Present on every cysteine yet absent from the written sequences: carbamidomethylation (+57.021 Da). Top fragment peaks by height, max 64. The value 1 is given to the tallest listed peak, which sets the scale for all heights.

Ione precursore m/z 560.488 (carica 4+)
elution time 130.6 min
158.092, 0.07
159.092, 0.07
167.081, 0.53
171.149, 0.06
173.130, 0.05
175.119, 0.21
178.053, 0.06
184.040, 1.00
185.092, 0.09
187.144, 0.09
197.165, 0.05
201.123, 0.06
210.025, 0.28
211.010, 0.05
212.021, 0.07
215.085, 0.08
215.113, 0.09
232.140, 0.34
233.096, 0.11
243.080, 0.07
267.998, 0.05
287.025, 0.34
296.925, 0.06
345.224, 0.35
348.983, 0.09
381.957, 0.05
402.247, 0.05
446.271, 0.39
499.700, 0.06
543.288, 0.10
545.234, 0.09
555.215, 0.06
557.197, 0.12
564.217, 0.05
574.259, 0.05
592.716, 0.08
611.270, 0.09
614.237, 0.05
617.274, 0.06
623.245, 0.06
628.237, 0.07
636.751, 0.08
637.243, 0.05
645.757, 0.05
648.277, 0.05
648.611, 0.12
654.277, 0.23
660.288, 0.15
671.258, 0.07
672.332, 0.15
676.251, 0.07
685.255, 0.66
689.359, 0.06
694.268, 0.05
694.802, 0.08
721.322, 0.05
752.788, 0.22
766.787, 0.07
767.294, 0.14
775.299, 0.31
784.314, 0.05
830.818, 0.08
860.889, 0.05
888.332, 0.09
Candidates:
1) EMEENFALEAANYQDTIGR plus a calcium ion in place of two protons (+37.947 Da), site not determined, 0.40
Neutral mass: 2237.923 Da
Fragment assignments: 175.119 -> y(1) | 232.140 -> y(2) | 345.224 -> y(3) | 446.271 -> y(4) | 689.359 -> y(6) | 694.802 -> y(12)^2 | 860.889 -> y(15)^2 | 158.092 -> y(1)-NH3 | 215.113 -> y(2)-NH3 | 543.288 -> y(5)-H2O | 672.332 -> y(6)-NH3 | 721.322 -> y(13)-H2O^2 | 243.080 -> b(2)-H2O | 233.096 -> a(2)

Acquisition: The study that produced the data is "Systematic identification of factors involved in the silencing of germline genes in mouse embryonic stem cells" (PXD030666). The sample material stems from Mus musculus. The study seeks factors that silence germline genes in mouse embryonic stem cells, using a genome-wide CRISPR knockout screen with a Dazl-GFP reporter. For proteomics, endogenous USP7 was immunoprecipitated from wild-type and Usp7-knockout embryonic stem cells in three independent experiments. The knockout cells serve as the negative control for identifying USP7 interactors. Recorded for this sample: material: embryonic stem cells; genotype: Usp7 knockout; treatment: anti-USP7 immunoprecipitation; extract: USP7 immunoprecipitate. Digestion of the proteins employed trypsin. Data were collected on Q Exactive Plus.